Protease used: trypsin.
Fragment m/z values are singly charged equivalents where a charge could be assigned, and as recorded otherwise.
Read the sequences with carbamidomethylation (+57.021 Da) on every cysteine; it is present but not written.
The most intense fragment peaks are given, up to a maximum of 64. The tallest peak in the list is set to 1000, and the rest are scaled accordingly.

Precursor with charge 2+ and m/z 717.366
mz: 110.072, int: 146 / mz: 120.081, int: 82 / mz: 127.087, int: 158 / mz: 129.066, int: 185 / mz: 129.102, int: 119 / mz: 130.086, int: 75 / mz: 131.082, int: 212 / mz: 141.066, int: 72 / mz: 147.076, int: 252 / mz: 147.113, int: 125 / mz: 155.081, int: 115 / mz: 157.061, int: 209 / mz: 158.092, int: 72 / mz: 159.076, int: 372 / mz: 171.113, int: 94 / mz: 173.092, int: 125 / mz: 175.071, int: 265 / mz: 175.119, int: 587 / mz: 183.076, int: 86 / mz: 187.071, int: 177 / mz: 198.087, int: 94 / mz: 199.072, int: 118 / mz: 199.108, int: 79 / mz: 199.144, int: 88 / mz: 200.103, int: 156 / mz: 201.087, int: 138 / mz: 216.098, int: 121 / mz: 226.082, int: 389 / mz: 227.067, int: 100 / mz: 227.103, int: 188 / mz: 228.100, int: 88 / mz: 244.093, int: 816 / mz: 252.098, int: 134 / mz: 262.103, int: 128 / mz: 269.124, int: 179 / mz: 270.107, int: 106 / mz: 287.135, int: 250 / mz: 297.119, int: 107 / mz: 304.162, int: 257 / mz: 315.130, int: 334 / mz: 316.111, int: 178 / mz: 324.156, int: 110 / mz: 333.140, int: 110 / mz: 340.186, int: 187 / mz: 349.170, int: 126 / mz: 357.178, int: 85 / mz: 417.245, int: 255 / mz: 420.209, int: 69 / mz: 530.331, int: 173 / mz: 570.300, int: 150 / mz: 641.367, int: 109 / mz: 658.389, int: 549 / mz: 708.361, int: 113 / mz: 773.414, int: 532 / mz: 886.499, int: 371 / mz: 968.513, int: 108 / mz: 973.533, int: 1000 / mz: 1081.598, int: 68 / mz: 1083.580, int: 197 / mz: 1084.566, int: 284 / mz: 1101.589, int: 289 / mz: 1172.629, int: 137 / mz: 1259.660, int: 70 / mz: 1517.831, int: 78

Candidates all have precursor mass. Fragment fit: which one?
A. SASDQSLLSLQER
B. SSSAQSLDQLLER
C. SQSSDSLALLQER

Answer: B

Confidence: 99%
Peaks accounted for: 175.119 is y1; 304.162 is y2; 417.245 is y3; 530.331 is y4; 658.389 is y5; 773.414 is y6; 886.499 is y7; 973.533 is y8; 1101.589 is y9; 1172.629 is y10; 1259.660 is y11; 175.071 is b2; 262.103 is b3; 333.140 is b4; 158.092 is y1-NH3; 287.135 is y2-NH3; 641.367 is y5-NH3; 1083.580 is y9-H2O; 1084.566 is y9-NH3; 157.061 is b2-H2O; 244.093 is b3-H2O; 315.130 is b4-H2O; 147.076 is a2; 708.361 is parent-H2O²⁺; 131.082 is int SA-CO; 141.066 is int SA-H2O; 159.076 is int SA; 198.087 is int QS-H2O; 200.103 is int AQ; 216.098 is int QS; 357.178 is int LDQ